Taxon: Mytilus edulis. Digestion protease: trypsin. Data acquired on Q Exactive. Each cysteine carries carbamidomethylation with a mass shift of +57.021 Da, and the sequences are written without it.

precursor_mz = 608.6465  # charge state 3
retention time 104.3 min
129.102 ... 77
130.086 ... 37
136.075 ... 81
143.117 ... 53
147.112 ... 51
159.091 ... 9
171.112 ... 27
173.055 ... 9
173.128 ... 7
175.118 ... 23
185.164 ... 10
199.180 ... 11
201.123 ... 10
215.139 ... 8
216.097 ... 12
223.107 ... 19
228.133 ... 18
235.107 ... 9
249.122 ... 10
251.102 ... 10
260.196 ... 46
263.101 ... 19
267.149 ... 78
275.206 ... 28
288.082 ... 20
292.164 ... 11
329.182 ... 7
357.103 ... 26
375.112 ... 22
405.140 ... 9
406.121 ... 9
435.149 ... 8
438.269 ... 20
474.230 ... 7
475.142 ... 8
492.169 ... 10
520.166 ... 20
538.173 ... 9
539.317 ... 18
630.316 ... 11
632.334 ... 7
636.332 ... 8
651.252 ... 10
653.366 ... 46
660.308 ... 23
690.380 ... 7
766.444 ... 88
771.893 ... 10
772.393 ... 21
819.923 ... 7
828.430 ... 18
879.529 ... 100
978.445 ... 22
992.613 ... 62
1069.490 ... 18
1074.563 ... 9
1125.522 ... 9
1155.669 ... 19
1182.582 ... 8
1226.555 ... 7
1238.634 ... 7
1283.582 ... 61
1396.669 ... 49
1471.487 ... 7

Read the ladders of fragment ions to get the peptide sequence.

For precursor m/z 608.6465 and charge 3+: neutral mass 1822.918 Da.

y series, C-terminal residue first, counted from water plus a proton (19.018):
y1 147.112: +128.094 = K
y2 275.206: +128.094 = K
y3 438.269: +163.063 = Y
y4 539.317: +101.048 = T
y5 653.366: +114.049 = N
y6 766.444: +113.078 = L/I
y7 879.529: +113.085 = L/I
y8 992.613: +113.084 = L/I
y9 1155.669: +163.056 = Y
Step from the last y ion to MH+: 668.26 = a gap (residues unknown)

From these steps alone: [668.26 Da]YLLLNTYKK. Mass does not tell L from I, so L stands for either.

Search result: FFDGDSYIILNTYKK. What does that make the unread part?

FFDGDS accounts for the 668.26 gap (calc. 668.244).
Whole peptide: calculated 1822.914 Da, measured 1822.918.

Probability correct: 0.98
Fragment ions: 129.102 -> y1-H2O, 130.086 -> y1-NH3, 136.075 -> imm. Y, 147.112 -> y1, 173.055 -> int DG, 216.097 -> int NT, 223.107 -> int SY-CO, 228.133 -> int LN, 235.107 -> int FD-CO, 251.102 -> int SY, 263.101 -> int FD, 267.149 -> a2, 275.206 -> y2, 288.082 -> int DGD, 292.164 -> int YK, 329.182 -> int LNT, 375.112 -> int DGDS, 435.149 -> int FDGD, 438.269 -> y3, 539.317 -> y4, 636.332 -> y5-NH3, 653.366 -> y5, 766.444 -> y6, 879.529 -> y7, 992.613 -> y8, 1155.669 -> y9